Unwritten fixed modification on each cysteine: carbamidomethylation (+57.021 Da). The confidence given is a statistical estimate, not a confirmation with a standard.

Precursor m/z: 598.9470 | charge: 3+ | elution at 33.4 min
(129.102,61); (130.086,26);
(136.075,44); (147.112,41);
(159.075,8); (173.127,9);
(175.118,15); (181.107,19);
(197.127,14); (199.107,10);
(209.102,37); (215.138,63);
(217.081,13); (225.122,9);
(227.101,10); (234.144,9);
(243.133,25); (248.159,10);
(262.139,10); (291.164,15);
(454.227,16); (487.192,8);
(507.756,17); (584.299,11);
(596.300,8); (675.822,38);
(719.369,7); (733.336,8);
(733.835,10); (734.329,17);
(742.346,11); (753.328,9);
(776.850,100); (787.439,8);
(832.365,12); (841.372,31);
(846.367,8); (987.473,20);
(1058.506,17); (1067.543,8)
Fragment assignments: 175.118 [y1 +R], 675.822 [y12 2+], 733.336 [y13 2+ +D], 776.850 [y14 2+ +S], 841.372 [y15 2+ +E], 243.133 [b2 +LE], 987.473 [b9], 832.365 [y15-H2O 2+], 225.122 [b2-H2O], 215.138 [a2], 159.075 [int. GT], 217.081 [int. ES], 733.835 [y13 2+ iso1]
Proposed sequence: LESDGTERVEGSMTQR
Confidence: 90%
Other possibilities: none close
Modifications: none
Mass error: -1.2 ppm
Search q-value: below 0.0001
From protein: Exocyst complex component 2 (EXOC2, A0A671VY31)
Location: 226-241
Observed mass: 1793.819 Da

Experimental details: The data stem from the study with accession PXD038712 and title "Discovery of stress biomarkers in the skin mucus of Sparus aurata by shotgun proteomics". Sample origin: Sparus aurata. Protease for the digest: trypsin. Recorded on Q Exactive.